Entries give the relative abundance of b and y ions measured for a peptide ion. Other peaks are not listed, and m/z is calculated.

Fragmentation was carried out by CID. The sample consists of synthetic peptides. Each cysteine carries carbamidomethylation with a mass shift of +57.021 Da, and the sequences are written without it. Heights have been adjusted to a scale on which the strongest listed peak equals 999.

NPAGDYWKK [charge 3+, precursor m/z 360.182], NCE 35
138.108/16 (y(2)^2)
147.113/39 (y(1))
212.103/164 (b(2))
275.208/25 (y(2))
283.140/64 (b(3))
312.679/10 (y(4)^2)
370.192/35 (y(5)^2)
398.703/519 (y(6)^2)
455.188/164 (b(5))
461.287/39 (y(3))
466.717/53 (b(8)^2)
482.748/999 (y(8)^2)
618.252/5 (b(6))
624.350/11 (y(4))
739.377/3 (y(5))
796.399/5 (y(6))
804.331/4 (b(7))
867.436/1 (y(7))
964.489/1 (y(8))

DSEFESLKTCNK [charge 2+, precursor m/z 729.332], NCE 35
261.156/66 (y(2))
332.109/98 (b(3))
382.210/3 (y(6)^2)
421.186/115 (y(3))
425.726/29 (y(7)^2)
479.177/93 (b(4))
490.247/43 (y(8)^2)
519.243/5 (b(9)^2)
522.234/577 (y(4))
563.782/636 (y(9)^2)
599.258/7 (b(10)^2)
608.220/84 (b(5))
628.303/200 (y(10)^2)
650.329/415 (y(5))
656.280/8 (b(11)^2)
671.819/999 (y(11)^2)
695.252/61 (b(6))
763.413/221 (y(6))
808.336/92 (b(7))
850.445/674 (y(7))
936.431/21 (b(8))
979.488/411 (y(8))
1037.479/97 (b(9))
1126.556/196 (y(9))
1197.509/70 (b(10))
1255.599/29 (y(10))
1311.552/77 (b(11))

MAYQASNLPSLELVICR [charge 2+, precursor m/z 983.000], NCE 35
335.150/44 (y(2))
366.148/12 (b(3))
448.234/119 (y(3))
494.207/23 (b(4))
495.276/3 (y(8)^2)
547.302/62 (y(4))
565.244/29 (b(5))
652.276/13 (b(6))
657.366/2 (y(11)^2)
660.386/82 (y(5))
736.401/3 (y(13)^2)
766.319/43 (b(7))
789.429/88 (y(6))
800.430/42 (y(14)^2)
879.403/352 (b(8))
881.961/92 (y(15)^2)
902.513/26 (y(7))
917.480/6 (y(16)^2)
976.456/2 (b(9))
989.545/19 (y(8))
1063.488/11 (b(10))
1086.598/999 (y(9))
1176.572/35 (b(11))
1199.682/156 (y(10))
1305.614/38 (b(12))
1313.725/74 (y(11))
1400.757/130 (y(12))
1418.698/38 (b(13))
1471.794/69 (y(13))
1517.767/103 (b(14))
1599.852/5 (y(14))
1630.851/55 (b(15))
1790.882/18 (b(16))